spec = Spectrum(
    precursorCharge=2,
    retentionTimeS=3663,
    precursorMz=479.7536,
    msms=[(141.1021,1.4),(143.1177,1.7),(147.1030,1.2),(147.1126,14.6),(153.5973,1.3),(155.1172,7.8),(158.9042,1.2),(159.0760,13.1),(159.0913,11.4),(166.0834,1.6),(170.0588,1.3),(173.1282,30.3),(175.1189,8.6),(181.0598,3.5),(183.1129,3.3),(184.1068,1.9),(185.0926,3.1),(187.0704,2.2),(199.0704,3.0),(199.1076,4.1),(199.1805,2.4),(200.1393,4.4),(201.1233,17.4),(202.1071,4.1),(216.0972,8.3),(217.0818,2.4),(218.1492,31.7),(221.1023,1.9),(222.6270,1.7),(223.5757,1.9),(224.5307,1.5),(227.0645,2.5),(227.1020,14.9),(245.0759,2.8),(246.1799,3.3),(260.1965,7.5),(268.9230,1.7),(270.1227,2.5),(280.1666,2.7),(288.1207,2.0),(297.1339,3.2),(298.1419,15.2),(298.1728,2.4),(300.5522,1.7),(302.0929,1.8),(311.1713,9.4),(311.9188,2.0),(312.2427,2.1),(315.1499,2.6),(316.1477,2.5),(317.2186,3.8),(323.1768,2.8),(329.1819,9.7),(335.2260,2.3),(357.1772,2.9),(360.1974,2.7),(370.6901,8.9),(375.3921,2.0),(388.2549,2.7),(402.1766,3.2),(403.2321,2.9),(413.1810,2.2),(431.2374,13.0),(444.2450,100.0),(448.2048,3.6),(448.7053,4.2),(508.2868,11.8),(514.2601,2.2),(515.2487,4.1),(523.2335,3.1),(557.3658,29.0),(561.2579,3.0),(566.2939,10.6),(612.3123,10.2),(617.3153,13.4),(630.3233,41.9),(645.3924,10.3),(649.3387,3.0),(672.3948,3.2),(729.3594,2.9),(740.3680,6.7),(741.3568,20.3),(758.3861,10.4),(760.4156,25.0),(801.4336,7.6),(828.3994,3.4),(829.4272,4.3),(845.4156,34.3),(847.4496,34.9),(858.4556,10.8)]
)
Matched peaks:
* 147.1126 = y1 +K
* 218.1492 = y2 +A
* 444.2450 = y4 +PE
* 222.6270 = y4++
* 630.3233 = y5 +W
* 758.3861 = y6 +Q
* 845.4156 = y7 +S
* 201.1233 = b2 +LS
* 329.1819 = b3 +Q
* 612.3123 = b5 +WP
* 741.3568 = b6 +E
* 200.1393 = y2-H2O
* 740.3680 = y6-H2O
* 370.6901 = y6-H2O++
* 183.1129 = b2-H2O
* 311.1713 = b3-H2O
* 173.1282 = a2
* 199.1076 = PE-CO internal
* 216.0972 = SQ internal
* 227.1020 = PE internal
* 298.1419 = PEA internal
* 402.1766 = SQW internal
* 413.1810 = WPE internal
* 159.0913 = imm. W
Interpretation: LSQWPEAK
Conf.: 0.99
Modified residues: none | Monoisotopic mass: 957.4920 Da | Precursor error: +0.7 ppm | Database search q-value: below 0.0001 | Measured neutral mass: 957.493 Da | Order not shown by the fragments: none

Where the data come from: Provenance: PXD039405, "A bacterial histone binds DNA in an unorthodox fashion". The sample: organism: Bdellovibrio bacteriovorus; material: cells; extract: whole cell extract; method: Q Exactive, HCD, 120 min gradient. Proteolytic enzyme: trypsin. Tandem mass spectra were obtained by HCD.